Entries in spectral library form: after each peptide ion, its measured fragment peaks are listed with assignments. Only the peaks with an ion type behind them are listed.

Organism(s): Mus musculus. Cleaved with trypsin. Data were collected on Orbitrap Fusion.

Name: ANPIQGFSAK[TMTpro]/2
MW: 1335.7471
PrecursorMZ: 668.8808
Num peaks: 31
120.081 84 immonium F
168.077 43 b2-H2O
169.061 110 b2-NH3
183.150 999 int(PI-CO)
186.088 757 b2
211.145 342 int(PI)
242.150 51 int(IQ)
255.146 112 a3
266.115 84 b3-NH3
283.141 280 b3
299.173 38 int(IQG)
305.216 105 intact tag
325.188 46 int(NPI)
333.156 49 int(QGF)
339.204 271 int(PIQ)
368.229 48 a4
379.199 38 b4-NH3
396.226 114 b4
451.322 527 y1
462.269 88 y6-H2O 2+
522.360 372 y2
564.280 25 b6-NH3
591.380 29 y3-H2O
609.392 599 y3
756.461 172 y4
795.472 22 y5-H2O
813.483 553 y5
923.531 52 y6-H2O
924.516 223 y6-NH3
941.543 164 y6
1054.625 24 y7
Posterior probability: 0.99

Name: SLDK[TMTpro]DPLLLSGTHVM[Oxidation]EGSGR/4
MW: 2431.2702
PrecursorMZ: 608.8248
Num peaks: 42
110.072 152 immonium H
173.129 999 a2
175.120 57 y1
201.124 241 b2
232.141 62 y2
296.136 55 int(GTH)
305.216 272 intact tag
316.151 103 b3
324.229 176 int(PLL)
326.172 89 int(DPL)
376.195 202 y4
383.169 127 int(SGTH)
412.706 123 y8-CH4SO 2+
439.258 47 int(DPLL)
444.705 147 y8 2+
487.229 57 y5-H2O
495.229 69 y9 2+
505.239 126 y5
535.257 151 y11-CH4SO 2+
537.314 67 b7 2+
567.256 258 y11 2+
588.276 480 y6-CH4SO
591.799 113 y12-CH4SO 2+
614.792 60 y12-H2O 2+
615.295 65 y12-H2O 2+ 13C
623.798 148 y12 2+
648.342 137 y13-CH4SO 2+
652.275 147 y6
663.366 635 int(DK[TMTpro]D)
680.342 184 y13 2+
687.345 408 y7-CH4SO
748.454 58 b4
751.341 109 y7
824.404 199 y8-CH4SO
845.472 107 b5-H2O
863.483 380 b5
982.475 139 y10-CH4SO
1069.505 438 y11-CH4SO
1133.505 159 y11
1182.589 152 y12-CH4SO
1246.587 76 y12
1295.679 64 y13-CH4SO
Posterior probability: 0.99